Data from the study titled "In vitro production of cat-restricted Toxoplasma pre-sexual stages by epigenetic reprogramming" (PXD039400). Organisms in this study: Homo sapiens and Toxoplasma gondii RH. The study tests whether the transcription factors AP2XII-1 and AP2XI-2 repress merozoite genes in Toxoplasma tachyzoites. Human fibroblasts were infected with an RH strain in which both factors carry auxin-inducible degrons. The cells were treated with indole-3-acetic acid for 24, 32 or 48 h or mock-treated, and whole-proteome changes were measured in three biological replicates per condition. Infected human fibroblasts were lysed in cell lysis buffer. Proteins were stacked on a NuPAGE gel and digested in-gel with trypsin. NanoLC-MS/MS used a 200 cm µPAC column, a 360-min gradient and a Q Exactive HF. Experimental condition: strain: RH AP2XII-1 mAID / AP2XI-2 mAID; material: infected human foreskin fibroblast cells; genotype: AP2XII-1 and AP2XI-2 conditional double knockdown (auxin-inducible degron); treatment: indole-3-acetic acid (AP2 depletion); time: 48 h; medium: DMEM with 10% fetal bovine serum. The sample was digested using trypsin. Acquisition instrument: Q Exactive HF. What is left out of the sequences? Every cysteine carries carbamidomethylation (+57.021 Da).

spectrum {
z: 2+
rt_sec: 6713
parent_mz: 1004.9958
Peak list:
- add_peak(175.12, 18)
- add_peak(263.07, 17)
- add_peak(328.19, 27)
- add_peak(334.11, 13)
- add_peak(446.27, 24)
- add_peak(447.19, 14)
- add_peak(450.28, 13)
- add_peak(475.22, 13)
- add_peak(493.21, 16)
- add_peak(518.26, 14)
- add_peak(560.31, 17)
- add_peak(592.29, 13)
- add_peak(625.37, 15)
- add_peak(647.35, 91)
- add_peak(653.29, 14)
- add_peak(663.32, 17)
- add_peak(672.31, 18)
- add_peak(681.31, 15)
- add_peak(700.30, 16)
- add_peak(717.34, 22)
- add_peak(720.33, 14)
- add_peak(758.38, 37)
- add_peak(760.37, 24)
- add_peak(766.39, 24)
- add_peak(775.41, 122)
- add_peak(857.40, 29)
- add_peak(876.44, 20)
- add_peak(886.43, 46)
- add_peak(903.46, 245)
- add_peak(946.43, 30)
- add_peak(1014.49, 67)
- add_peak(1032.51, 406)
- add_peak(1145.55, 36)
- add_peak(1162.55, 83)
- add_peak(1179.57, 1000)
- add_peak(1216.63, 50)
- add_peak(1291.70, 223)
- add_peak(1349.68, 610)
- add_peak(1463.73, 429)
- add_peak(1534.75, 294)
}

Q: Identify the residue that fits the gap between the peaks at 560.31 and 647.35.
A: Between the peaks lies a gap of 87.04, matching serine (S), for which the residue mass is 87.03.

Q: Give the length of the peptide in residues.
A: 18 amino acid residues.

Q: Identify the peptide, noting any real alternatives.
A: {"VLDM[+15.9949]ANGLFEQQSNSLAR": "99%"}

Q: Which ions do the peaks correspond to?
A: 175.12 = y1, 263.07 = int DM[+15.9949], 328.19 = b3, 334.11 = int DM[+15.9949]A, 446.27 = y4, 475.22 = b4, 518.26 = int LFEQ, 560.31 = y5, 647.35 = y6, 700.30 = b7-NH3, 758.38 = y7-NH3, 775.41 = y7, 886.43 = y8-NH3, 903.46 = y8, 1014.49 = y9-H2O, 1032.51 = y9, 1162.55 = y10-NH3, 1179.57 = y10, 1349.68 = y12, 1463.73 = y13, 1534.75 = y14

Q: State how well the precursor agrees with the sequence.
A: Calculated m/z: 1004.9915; error: +4.3 ppm.